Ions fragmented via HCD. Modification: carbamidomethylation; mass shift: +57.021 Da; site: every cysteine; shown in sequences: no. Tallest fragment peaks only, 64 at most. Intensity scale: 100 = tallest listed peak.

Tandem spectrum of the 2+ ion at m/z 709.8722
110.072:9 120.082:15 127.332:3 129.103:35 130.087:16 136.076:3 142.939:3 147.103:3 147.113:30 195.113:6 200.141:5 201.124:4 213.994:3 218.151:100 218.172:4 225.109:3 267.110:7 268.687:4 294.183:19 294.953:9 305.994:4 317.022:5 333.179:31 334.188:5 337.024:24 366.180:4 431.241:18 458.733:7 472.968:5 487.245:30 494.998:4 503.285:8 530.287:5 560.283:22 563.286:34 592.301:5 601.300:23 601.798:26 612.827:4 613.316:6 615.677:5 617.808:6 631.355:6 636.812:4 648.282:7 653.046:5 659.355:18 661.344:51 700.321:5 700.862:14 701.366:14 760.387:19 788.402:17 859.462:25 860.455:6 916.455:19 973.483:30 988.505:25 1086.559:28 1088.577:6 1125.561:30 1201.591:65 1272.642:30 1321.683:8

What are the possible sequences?
#1 PPVHEVEQGIDAK (99%)

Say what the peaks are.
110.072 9 immonium H
120.082 15 none
127.332 3 none
129.103 35 y1-H2O
130.087 16 y1-NH3
136.076 3 none
142.939 3 none
147.103 3 none
147.113 30 y1
195.113 6 b2
200.141 5 y2-H2O
201.124 4 y2-NH3
213.994 3 none
218.151 100 y2
218.172 4 none
225.109 3 none
267.110 7 int HE
268.687 4 none
294.183 19 b3
294.953 9 none
305.994 4 none
317.022 5 none
333.179 31 y3
334.188 5 int PVH
337.024 24 none
366.180 4 int VHE
431.241 18 b4
458.733 7 b8++
472.968 5 none
487.245 30 b9++
494.998 4 none
503.285 8 y5
530.287 5 none
560.283 22 b5
563.286 34 y10++
592.301 5 b11-H2O++
601.300 23 b11++
601.798 26 b11++ iso1
612.827 4 y11++
613.316 6 none
615.677 5 none
617.808 6 none
631.355 6 y6
636.812 4 b12++
648.282 7 none
653.046 5 none
659.355 18 b6
661.344 51 y12++
700.321 5 none
700.862 14 precursor-H2O++
701.366 14 precursor-NH3++
760.387 19 y7
788.402 17 b7
859.462 25 y8
860.455 6 none
916.455 19 b8
973.483 30 b9
988.505 25 y9
1086.559 28 b10
1088.577 6 none
1125.561 30 y10
1201.591 65 b11
1272.642 30 b12
1321.683 8 y12

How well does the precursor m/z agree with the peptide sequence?
Taking 709.8673 as the calculated m/z, the error equals +6.8 ppm.